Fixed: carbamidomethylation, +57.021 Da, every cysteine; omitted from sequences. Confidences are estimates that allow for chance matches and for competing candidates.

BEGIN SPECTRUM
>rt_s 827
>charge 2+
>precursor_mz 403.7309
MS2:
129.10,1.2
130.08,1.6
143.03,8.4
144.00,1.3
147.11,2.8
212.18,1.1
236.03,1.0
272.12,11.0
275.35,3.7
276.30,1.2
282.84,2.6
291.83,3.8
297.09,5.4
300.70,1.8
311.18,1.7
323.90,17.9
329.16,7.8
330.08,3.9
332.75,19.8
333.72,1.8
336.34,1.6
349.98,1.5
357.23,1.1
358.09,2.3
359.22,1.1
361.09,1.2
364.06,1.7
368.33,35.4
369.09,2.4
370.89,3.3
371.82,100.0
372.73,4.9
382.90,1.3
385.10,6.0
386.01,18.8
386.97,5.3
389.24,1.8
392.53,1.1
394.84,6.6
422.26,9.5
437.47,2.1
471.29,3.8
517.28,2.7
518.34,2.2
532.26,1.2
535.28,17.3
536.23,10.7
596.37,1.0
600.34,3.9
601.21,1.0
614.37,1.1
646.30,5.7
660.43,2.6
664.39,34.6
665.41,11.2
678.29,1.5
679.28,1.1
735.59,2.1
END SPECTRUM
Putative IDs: {"AAEIM(ox)KK": 0.99}
PTMs: oxidation on M5 | Calculated mass: 805.4368 Da | Mass error: +13.0 ppm | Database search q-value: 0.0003 | Residues whose order the peaks leave open: M5-K6
Matched peaks: 143.03 [b(2)] | 147.11 [y(1)] | 272.12 [b(3)] | 323.90 [y(5)-H2O²⁺] | 332.75 [y(5)²⁺] | 368.33 [y(6)²⁺] | 385.10 [b(4)] | 394.84 [precursor-H2O²⁺] | 422.26 [y(3)] | 517.28 [y(4)-H2O] | 535.28 [y(4)] | 646.30 [y(5)-H2O] | 660.43 [b(6)] | 664.39 [y(5)] | 665.41 [y(5)+i]

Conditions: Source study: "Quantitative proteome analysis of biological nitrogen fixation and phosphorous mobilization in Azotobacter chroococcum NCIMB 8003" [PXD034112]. Experimental condition: organism: Azotobacter chroococcum; strain: NCIMB 8003; material: cells. The enzyme used for digestion was trypsin. Fragmentation: CID; instrument: Orbitrap Fusion. Fragment m/z values are accurate only to about 0.5.